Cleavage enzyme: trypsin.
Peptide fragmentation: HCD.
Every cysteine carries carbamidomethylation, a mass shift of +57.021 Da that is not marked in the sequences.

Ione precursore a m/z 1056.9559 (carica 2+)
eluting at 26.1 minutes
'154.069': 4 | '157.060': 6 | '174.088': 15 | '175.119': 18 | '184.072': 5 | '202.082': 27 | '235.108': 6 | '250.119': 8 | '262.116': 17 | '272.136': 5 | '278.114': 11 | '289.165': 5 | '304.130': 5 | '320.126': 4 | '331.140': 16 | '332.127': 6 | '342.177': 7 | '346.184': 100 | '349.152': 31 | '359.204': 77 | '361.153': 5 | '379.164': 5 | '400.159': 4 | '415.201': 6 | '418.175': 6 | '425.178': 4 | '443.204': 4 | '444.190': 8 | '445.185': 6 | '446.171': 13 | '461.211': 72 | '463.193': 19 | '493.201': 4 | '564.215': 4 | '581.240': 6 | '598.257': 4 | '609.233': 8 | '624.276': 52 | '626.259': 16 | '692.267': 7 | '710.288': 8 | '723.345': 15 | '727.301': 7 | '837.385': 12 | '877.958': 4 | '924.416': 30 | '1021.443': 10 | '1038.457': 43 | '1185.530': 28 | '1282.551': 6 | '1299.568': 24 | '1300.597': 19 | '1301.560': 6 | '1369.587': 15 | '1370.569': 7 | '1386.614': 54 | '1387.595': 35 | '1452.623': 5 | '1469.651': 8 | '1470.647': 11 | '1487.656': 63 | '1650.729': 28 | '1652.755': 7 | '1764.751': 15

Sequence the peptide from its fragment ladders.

The 2+ precursor ion, m/z 1056.9559, has neutral mass 2111.897 Da.

y series from the C-terminal end, starting value H2O + H+ (19.018):
y1 175.119: +156.101 = R
y2 289.165: +114.046 = N
y3 346.184: +57.019 = G
y4 461.211: +115.027 = maybe D
y5 624.276: +163.065 = Y
y6 723.345: +99.069 = V
y7 837.385: +114.040 = N
y8 924.416: +87.031 = S
y9 1038.457: +114.041 = N
y10 1185.530: +147.073 = F
y11 1299.568: +114.038 = N
y12 1386.614: +87.046 = S
y13 1487.656: +101.042 = T
y14 1650.729: +163.073 = Y
From the final y ion to the full peptide (MH+): 462.18 = a gap of unknown composition

b series, N-terminal end first, starting from the mass of a proton (1.007):
b2 202.082: +201.075 = possibly N + S (order not shown)
b3 349.152: +147.070 = F
b4 463.193: +114.041 = N
b5 626.259: +163.066 = Y
b6 727.301: +101.042 = T

These singly charged ions give only part of the sequence: {201.075}FNYTSNFNSNVY{115.027}GNR.

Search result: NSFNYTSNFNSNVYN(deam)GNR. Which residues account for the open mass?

Gap 201.075 -> NS (201.075)
Gap 115.027 -> N(deam) (115.027)
The whole peptide comes to 2111.893 Da, against 2111.897 measured.

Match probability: 0.99
Matched peaks: a2 174.088, y1 175.119, b2-H2O 184.072, b2 202.082, internal-SF 235.108, internal-NY-CO 250.119, y2-NH3 272.136, internal-NY 278.114, y2 289.165, b3-H2O 331.140, b3-NH3 332.127, y3 346.184, b3 349.152, internal-NYT-H2O 361.153, internal-NYT 379.164, y4-H2O 443.204, y4-NH3 444.190, b4-H2O 445.185, b4-NH3 446.171, y4 461.211, b4 463.193, b5-NH3 609.233, y5 624.276, b5 626.259, b6-NH3 710.288, y6 723.345, b6 727.301, y7 837.385, y8 924.416, y9-NH3 1021.443, y9 1038.457, y10 1185.530, y11-NH3 1282.551, y11 1299.568, y12-NH3 1369.587, y12 1386.614, y13-H2O 1469.651, y13-NH3 1470.647, y13 1487.656, y14 1650.729, y15 1764.751